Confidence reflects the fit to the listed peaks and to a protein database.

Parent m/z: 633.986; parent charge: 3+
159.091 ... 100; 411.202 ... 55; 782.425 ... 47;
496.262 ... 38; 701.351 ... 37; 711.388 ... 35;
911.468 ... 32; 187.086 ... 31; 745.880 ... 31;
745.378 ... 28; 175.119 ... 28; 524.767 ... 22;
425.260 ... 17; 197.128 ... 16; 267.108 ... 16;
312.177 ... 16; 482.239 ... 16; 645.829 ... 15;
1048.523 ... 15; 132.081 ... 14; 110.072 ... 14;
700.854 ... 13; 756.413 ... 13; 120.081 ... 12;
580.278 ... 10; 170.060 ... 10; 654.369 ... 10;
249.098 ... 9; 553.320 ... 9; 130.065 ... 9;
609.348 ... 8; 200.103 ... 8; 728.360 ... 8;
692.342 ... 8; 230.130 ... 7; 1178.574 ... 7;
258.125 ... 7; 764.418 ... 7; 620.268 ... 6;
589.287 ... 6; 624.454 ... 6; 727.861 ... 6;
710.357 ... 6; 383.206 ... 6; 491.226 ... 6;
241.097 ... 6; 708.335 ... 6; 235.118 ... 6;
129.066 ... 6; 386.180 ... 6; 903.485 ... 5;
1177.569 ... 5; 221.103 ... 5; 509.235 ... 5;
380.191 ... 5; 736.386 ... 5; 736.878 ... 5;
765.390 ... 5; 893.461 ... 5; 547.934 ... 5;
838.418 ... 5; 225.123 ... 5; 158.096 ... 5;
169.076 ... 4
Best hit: [Gln->pyro-Glu]-QIWAQLEHEAGTQLHR, probability 99%
PTMs: cyclisation to pyroglutamate on the N-terminus
Share of listed intensity explained: 74%
Bond coverage: 14 of 15
Source protein: Peroxisomal sarcosine oxidase (PIPOX, Q9P0Z9)
Location: 73-88
Taxon: Homo sapiens
Measured neutral mass: 1898.936 Da
Order not shown by the fragments: Q1-I2
Fragment matches: 159.091 W immonium; 411.202 b3; 782.425 y7; 701.351 y12-NH3^2; 711.388 y6; 911.468 y8; 745.880 y13^2 M+1; 745.378 y13^2; 175.119 y1; 524.767 y9^2; 425.260 y3; 197.128 a2; 267.108 int. EH; 312.177 y2; 482.239 b4; 645.829 y11^2; 1048.523 y9; 110.072 H immonium; 700.854 y12-H2O^2; 580.278 y10-H2O^2; 654.369 y5; 249.098 int. EH-H2O; 553.320 y4; 200.103 int. AQ; 230.130 int. WA-CO; 1178.574 y10 M+1; 258.125 int. WA; 764.418 y7-H2O; 589.287 y10^2; 383.206 a3; 129.066 int. AG; 386.180 int. WAQ; 1177.569 y10; 509.235 int. LEHE; 380.191 int. LEH; 893.461 y8-H2O; 838.418 y14^2; 225.123 b2
Apparently also in the isolation window: KRILLLEQFFLPHSR, charge 3, m/z 633.04; its peaks: 496.262 y4; 609.348 y5; 624.454 b5; 756.413 y6; 903.485 y7

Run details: The material is from Homo sapiens. Tandem mass spectra were obtained by HCD.